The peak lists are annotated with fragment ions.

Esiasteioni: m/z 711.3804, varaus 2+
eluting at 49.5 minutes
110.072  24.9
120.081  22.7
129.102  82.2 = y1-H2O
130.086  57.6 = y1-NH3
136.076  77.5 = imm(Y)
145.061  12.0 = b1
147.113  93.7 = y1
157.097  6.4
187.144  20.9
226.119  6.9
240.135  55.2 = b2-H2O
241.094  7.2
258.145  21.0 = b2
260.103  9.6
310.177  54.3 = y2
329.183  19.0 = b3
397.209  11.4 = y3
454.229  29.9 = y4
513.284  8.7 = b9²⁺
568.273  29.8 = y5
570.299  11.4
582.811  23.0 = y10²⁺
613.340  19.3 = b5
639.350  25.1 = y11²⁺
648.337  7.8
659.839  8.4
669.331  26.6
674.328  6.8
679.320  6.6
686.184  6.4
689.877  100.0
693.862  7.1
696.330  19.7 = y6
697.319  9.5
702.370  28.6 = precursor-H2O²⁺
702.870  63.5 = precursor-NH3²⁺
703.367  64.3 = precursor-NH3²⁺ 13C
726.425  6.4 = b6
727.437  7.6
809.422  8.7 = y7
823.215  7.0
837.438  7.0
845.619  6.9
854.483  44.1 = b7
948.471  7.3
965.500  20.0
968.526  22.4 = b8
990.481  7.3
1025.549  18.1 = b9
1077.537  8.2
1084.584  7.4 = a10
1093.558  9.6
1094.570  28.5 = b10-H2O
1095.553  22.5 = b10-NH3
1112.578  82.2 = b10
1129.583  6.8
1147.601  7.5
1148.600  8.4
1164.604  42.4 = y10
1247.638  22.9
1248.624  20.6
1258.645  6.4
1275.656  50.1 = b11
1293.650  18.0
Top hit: [Carbamyl]-TIAQRIQNGSYK
Est. probability: 0.99
Other candidates: nothing close
Modified residues: carbamylation on the N-terminus
Formula: C60H100N20O20
Monoisotopic mass: 1420.7423 Da
Precursor mass error: +2.8 ppm
Share of listed intensity explained: 71%
Cleavages seen: 10 of 11
Precursor neutral mass: 1420.746 Da
Order not fixed by the main ion series: Q4-R5

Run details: The sample comes from Homo sapiens. Sample details: strain: U2OS; treatment: hydroxyurea; time: 2 h; extract: His10-SUMO-2 conjugate purification (denaturing). Protease for the digest: trypsin. How were the ions fragmented? By HCD.